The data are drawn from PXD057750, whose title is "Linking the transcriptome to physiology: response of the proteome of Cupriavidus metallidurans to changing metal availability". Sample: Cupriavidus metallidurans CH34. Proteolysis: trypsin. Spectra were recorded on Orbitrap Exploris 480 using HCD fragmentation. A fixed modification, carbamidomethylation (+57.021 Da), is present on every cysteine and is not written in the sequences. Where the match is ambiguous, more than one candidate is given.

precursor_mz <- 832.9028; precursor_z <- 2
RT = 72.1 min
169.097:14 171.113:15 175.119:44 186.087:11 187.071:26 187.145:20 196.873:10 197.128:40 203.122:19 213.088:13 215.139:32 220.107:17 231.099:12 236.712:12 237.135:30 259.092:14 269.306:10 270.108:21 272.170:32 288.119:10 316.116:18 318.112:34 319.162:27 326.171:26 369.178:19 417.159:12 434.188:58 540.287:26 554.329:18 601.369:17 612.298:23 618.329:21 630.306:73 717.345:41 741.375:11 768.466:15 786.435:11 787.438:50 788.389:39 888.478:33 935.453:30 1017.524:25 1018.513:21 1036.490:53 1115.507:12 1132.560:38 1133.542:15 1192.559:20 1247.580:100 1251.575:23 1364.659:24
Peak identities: 319.162 -> y3, 434.188 -> y4, 630.306 -> y6, 717.345 -> y7, 788.389 -> y8, 935.453 -> y9, 1036.490 -> y10, 215.139 -> b2, 1132.560 -> b11, 417.159 -> y4-NH3, 612.298 -> y6-H2O, 197.128 -> b2-H2O, 326.171 -> b3-H2O, 187.145 -> a2, 316.116 -> int(EEG), 369.178 -> int(PVN[Deamidated]G)
Putative peptide: ITEEGVTFASPVN[Deamidated]GDK (high)
Calculated monoisotopic mass: 1663.7941 Da
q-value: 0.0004
Observed mass: 1663.791 Da
Order taken from the database: I1-T2, E3-V6, G14-K16